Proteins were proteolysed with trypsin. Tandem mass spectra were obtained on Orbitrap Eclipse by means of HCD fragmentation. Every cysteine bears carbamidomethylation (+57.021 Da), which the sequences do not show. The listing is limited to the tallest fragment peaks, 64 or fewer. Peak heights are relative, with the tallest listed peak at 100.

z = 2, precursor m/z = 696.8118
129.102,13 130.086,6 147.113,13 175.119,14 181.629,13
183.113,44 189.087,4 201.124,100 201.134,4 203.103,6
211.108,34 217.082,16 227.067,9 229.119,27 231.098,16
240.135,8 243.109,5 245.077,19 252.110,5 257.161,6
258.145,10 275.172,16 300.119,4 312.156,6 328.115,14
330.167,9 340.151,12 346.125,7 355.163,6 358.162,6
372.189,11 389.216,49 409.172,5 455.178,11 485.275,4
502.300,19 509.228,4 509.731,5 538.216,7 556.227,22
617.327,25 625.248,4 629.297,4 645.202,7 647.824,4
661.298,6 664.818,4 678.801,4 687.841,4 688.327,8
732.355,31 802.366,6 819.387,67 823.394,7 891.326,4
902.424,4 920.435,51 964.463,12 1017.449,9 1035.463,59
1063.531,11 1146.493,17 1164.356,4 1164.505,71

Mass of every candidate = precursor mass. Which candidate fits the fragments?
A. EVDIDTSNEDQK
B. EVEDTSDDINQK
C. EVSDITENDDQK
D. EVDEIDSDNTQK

Result: B, EVEDTSDDINQK.

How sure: confident, 99%
What each peak is: 129.102: y1-18; 130.086: y1-17; 147.113: y1; 189.087: internal-TS; 201.124: a2; 211.108: b2-18; 217.082: internal-DT; 227.067: internal-ED-18; 229.119: b2; 243.109: internal-NQ; 245.077: internal-ED; 257.161: y2-18; 258.145: y2-17; 275.172: y2; 328.115: internal-EDT-18; 330.167: a3; 340.151: b3-18; 346.125: internal-EDT; 358.162: b3; 372.189: y3-17; 389.216: y3; 455.178: b4-18; 485.275: y4-17; 502.300: y4; 509.228: y9-18^2; 509.731: y9-18^2+i; 556.227: b5-18; 617.327: y5; 732.355: y6; 802.366: y7-17; 819.387: y7; 891.326: b8; 902.424: y8-18; 920.435: y8; 1017.449: y9-18; 1035.463: y9; 1146.493: y10-18; 1164.505: y10